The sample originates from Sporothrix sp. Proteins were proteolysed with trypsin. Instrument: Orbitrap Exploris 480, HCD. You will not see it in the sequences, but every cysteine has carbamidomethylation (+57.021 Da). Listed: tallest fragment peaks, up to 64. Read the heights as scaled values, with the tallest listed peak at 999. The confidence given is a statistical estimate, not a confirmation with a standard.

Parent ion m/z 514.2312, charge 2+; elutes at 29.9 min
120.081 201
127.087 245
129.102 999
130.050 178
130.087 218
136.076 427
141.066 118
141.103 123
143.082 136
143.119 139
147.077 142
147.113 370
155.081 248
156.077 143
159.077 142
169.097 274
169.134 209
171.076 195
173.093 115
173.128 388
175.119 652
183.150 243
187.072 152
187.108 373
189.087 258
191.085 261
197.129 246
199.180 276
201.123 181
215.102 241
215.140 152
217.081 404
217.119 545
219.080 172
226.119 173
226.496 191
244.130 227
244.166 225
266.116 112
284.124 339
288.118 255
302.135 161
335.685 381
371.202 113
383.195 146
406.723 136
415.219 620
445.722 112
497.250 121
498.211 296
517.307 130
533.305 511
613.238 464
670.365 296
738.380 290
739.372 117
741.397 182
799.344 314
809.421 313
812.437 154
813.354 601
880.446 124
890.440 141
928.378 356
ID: VDSIDYCR (prob. 99%)
PTMs: only the fixed ones; Share of listed intensity explained: 27%; Bonds covered: 6 of 7; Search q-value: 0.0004; Measured neutral mass: 1026.448 Da
Ion assignments: imm Y 136.08, y1 175.12, a2 187.11, b2 215.10, b3-H2O 284.12, b3 302.14, b4 415.22, y3 498.21, y4 613.24, y6 813.35, y7 928.38